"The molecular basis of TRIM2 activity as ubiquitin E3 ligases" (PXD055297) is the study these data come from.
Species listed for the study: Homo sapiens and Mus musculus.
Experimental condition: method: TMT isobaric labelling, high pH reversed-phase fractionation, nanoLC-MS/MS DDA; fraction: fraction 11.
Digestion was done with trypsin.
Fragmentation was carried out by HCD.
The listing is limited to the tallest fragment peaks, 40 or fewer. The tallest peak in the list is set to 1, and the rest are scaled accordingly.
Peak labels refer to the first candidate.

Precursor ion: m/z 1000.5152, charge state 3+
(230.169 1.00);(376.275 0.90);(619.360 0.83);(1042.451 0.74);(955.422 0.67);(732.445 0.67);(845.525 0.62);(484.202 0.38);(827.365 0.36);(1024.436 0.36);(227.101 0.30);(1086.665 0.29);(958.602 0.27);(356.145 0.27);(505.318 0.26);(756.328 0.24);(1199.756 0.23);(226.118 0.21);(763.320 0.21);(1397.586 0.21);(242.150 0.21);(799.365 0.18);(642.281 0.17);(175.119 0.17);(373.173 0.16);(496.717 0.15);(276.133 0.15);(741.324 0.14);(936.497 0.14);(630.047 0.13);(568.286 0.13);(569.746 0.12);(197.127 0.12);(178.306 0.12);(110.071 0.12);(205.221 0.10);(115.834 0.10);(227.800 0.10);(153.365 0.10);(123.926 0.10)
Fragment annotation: y1 (376.275); y2 (505.318); y3 (619.360); y4 (732.445); y5 (845.525); y6 (958.602); y7 (1086.665); y8 (1199.756); b3 (642.281); b4 (756.328); b5 (827.365); b6 (955.422); b7 (1042.451); b10 (1397.586); b11^2 (763.320); b7-H2O (1024.436); a5 (799.365); int. PE (227.101); int. QI (242.150); int. QF (276.133); int. PEE (356.145); int. PEEQ (484.202); imm H (110.071); whole tag (230.169)
Call: [TMT6plex]-HC[Carbamidomethyl]DNAQSPEEQFQIQLLLNEK[TMT6plex]
Reliability: 99%
Modified residues: a TMT 6/10/11-plex tag on the N-terminus, carbamidomethylation on C2 and a TMT 6/10/11-plex tag on K21
Intensity explained: 82%
Bond coverage: 15 of 20
Organism: Mus musculus
Observed mass: 2998.524 Da